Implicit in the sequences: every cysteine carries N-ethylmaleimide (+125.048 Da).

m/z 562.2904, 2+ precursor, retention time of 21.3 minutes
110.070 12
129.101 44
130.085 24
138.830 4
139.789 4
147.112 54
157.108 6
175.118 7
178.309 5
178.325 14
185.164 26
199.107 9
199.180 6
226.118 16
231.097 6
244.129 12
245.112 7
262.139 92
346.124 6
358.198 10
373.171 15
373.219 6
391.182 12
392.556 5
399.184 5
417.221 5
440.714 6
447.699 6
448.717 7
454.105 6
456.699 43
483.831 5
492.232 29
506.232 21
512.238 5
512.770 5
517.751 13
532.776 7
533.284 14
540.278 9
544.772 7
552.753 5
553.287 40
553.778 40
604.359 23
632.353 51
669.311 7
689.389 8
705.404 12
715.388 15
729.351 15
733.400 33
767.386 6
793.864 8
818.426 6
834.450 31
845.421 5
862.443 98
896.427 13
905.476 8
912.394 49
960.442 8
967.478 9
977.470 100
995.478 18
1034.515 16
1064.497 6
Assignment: RFATGVTEDK (firm, 99%)
Mods: none; Theoretical neutral mass: 1122.5669 Da; Precursor mass error: -0.6 ppm; Intensity explained: 65%; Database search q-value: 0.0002; Precursor neutral mass: 1122.566 Da
Annotation:
977.470 → b9
862.443 → b8
262.139 → y2
147.112 → y1
632.353 → b6
129.101 → y1-H2O
553.287 → precursor-H2O^2
553.778 → precursor-NH3^2
733.400 → b7
834.450 → a8
492.232 → y4
130.085 → y1-NH3
604.359 → a6
715.388 → b7-H2O
373.171 → y3-H2O
533.284 → b5
705.404 → a7
244.129 → y2-H2O
391.182 → y3
358.198 → b7-H2O^2
967.478 → y9
960.442 → b9-NH3
245.112 → y2-NH3
346.124 → int TED
231.097 → int TE
845.421 → b8-NH3

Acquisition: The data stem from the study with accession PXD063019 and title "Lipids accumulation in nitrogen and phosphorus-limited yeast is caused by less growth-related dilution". Organisms in this study: Yarrowia lipolytica and Rhodotorula toruloides. Recorded for this sample: strain: IFO0880; material: cells; method: label-free data-dependent acquisition, Orbitrap Fusion Lumos. Digestion was done with trypsin. Note that fragmentation was by HCD.